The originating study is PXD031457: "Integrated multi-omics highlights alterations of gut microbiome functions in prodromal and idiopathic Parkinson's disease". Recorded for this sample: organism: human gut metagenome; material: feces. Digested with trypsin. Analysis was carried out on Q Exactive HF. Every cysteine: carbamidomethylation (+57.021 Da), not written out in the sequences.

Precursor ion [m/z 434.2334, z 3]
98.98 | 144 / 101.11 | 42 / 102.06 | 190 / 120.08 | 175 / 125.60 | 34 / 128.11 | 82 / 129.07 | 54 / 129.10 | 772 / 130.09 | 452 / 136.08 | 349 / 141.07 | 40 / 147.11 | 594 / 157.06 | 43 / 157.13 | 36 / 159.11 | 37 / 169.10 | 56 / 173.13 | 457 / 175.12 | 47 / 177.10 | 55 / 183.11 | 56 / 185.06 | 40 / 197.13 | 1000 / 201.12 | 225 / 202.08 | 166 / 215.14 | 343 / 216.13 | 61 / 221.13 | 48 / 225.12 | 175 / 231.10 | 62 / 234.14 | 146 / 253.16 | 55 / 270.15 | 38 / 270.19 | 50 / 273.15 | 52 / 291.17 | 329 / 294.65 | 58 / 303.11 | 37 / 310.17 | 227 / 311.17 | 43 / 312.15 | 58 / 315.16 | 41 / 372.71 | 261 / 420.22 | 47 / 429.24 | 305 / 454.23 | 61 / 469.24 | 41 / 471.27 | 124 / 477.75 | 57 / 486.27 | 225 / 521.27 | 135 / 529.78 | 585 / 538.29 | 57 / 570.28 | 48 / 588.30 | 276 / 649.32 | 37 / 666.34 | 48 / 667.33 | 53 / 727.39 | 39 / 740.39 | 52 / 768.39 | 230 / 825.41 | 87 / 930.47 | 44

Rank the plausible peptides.
- ELSNLRPAEGSK [confident, 99%]

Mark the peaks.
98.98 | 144 unassigned / 101.11 | 42 immonium K / 102.06 | 190 a1 / 120.08 | 175 unassigned / 125.60 | 34 unassigned / 128.11 | 82 unassigned / 129.07 | 54 unassigned / 129.10 | 772 y1-H2O / 130.09 | 452 y1-NH3 / 136.08 | 349 unassigned / 141.07 | 40 unassigned / 147.11 | 594 y1 / 157.06 | 43 unassigned / 157.13 | 36 unassigned / 159.11 | 37 unassigned / 169.10 | 56 int(PA) / 173.13 | 457 int(LS-CO) / 175.12 | 47 unassigned / 177.10 | 55 unassigned / 183.11 | 56 int(LS-H2O) / 185.06 | 40 unassigned / 197.13 | 1000 unassigned / 201.12 | 225 int(LS) / 202.08 | 166 int(SN) / 215.14 | 343 a2 / 216.13 | 61 y2-H2O / 221.13 | 48 unassigned / 225.12 | 175 b2-H2O / 231.10 | 62 unassigned / 234.14 | 146 y2 / 253.16 | 55 unassigned / 270.15 | 38 unassigned / 270.19 | 50 int(LR) / 273.15 | 52 y3-H2O / 291.17 | 329 y3 / 294.65 | 58 y6++ / 303.11 | 37 unassigned / 310.17 | 227 unassigned / 311.17 | 43 unassigned / 312.15 | 58 b3-H2O / 315.16 | 41 int(LSN) / 372.71 | 261 y7++ / 420.22 | 47 y4 / 429.24 | 305 y8++ / 454.23 | 61 int(RPAE) / 469.24 | 41 unassigned / 471.27 | 124 int(SNLR) / 477.75 | 57 y9-NH3++ / 486.27 | 225 y9++ / 521.27 | 135 y10-NH3++ / 529.78 | 585 y10++ / 538.29 | 57 unassigned / 570.28 | 48 y6-H2O / 588.30 | 276 y6 / 649.32 | 37 unassigned / 666.34 | 48 unassigned / 667.33 | 53 unassigned / 727.39 | 39 y7-NH3 / 740.39 | 52 unassigned / 768.39 | 230 unassigned / 825.41 | 87 unassigned / 930.47 | 44 unassigned

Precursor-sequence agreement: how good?
Calc. m/z 434.2334, error +0.1 ppm.

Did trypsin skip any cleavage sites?
The peptide contains none.

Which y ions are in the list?
y1, y2, y3, y4, y6, y7, y8, y9 and y10.